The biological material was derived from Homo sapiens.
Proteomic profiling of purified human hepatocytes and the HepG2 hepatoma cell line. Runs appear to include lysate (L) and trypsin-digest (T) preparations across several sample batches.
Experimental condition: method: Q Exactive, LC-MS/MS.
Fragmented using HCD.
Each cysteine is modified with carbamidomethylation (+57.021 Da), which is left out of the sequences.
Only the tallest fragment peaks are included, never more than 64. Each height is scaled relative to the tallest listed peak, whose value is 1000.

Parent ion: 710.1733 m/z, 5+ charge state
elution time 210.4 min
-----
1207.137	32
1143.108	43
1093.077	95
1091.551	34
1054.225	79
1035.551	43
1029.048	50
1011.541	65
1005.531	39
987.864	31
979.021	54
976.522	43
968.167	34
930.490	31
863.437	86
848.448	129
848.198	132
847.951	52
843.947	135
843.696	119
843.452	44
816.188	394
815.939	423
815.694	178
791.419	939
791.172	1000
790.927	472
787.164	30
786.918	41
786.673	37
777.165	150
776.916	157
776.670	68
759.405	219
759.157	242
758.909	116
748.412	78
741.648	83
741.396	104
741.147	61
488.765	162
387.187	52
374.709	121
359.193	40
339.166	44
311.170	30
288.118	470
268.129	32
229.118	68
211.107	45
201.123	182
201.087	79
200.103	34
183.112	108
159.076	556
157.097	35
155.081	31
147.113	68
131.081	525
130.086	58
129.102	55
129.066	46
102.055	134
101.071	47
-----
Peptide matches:
1. SAEVGAAETTLTELRRTVQSLEIDLDSMRNLK 90%
Modifications: none
Calculated monoisotopic mass: 3545.8359 Da
Intensity explained: 30%
Cleavages seen: 10 of 31
Precursor neutral mass: 3545.830 Da
Order not shown by the fragments: S1-A2, G5-A6, E8-I23, S27-L31
Peak assignments:
-----
1207.137	32 unknown
1143.108	43 unknown
1093.077	95 unknown
1091.551	34 y9
1054.225	79 y28³⁺
1035.551	43 unknown
1029.048	50 unknown
1011.541	65 y26³⁺
1005.531	39 unknown
987.864	31 y25³⁺
979.021	54 unknown
976.522	43 y8
968.167	34 unknown
930.490	31 unknown
863.437	86 y7
848.448	129 unknown
848.198	132 unknown
847.951	52 unknown
843.947	135 unknown
843.696	119 unknown
843.452	44 unknown
816.188	394 unknown
815.939	423 unknown
815.694	178 unknown
791.419	939 unknown
791.172	1000 unknown
790.927	472 unknown
787.164	30 unknown
786.918	41 unknown
786.673	37 unknown
777.165	150 unknown
776.916	157 unknown
776.670	68 unknown
759.405	219 unknown
759.157	242 unknown
758.909	116 unknown
748.412	78 y6
741.648	83 unknown
741.396	104 unknown
741.147	61 unknown
488.765	162 y8²⁺
387.187	52 b4
374.709	121 y6²⁺
359.193	40 a4
339.166	44 unknown
311.170	30 unknown
288.118	470 b3
268.129	32 unknown
229.118	68 unknown
211.107	45 unknown
201.123	182 unknown
201.087	79 unknown
200.103	34 internal GAA
183.112	108 unknown
159.076	556 b2
157.097	35 unknown
155.081	31 unknown
147.113	68 y1
131.081	525 a2
130.086	58 y1-NH3
129.102	55 y1-H2O
129.066	46 unknown
102.055	134 E immonium
101.071	47 Q immonium
-----